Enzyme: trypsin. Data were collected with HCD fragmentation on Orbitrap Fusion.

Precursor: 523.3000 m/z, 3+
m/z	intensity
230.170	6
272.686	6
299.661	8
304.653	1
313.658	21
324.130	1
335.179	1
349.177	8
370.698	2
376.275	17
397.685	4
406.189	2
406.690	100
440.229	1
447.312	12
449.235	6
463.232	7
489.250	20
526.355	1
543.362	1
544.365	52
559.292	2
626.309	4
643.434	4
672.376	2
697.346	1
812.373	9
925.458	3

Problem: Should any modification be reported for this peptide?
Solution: Yes, this peptide has a TMT 6/10/11-plex tag on the N-terminus and a TMT 6/10/11-plex tag on K11.

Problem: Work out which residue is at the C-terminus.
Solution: K, lysine.

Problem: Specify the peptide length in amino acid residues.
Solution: Residues: 11.

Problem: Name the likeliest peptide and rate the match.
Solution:
1) (tmt)-GSDHADLVPAK(tmt), probability 0.99

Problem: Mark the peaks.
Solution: 230.170: whole tag; 272.686: y3++; 304.653: b4-H2O++; 313.658: b4++; 324.130: int DHA; 349.177: b5++; 376.275: y1; 397.685: b6-H2O++; 406.690: b6++; 447.312: y2; 463.232: b7++; 489.250: b3; 526.355: y3-H2O; 544.365: y3; 626.309: b4; 643.434: y4; 697.346: b5; 812.373: b6; 925.458: b7

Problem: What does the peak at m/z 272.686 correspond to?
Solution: m/z: 272.686 | Ion: y3++ | Description: the last 3 residues (PAK), charge 2+

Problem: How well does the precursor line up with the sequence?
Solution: Using the theoretical m/z of 523.2997, one obtains an error of +0.6 ppm.

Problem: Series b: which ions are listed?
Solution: b3, b4, b5, b6 and b7.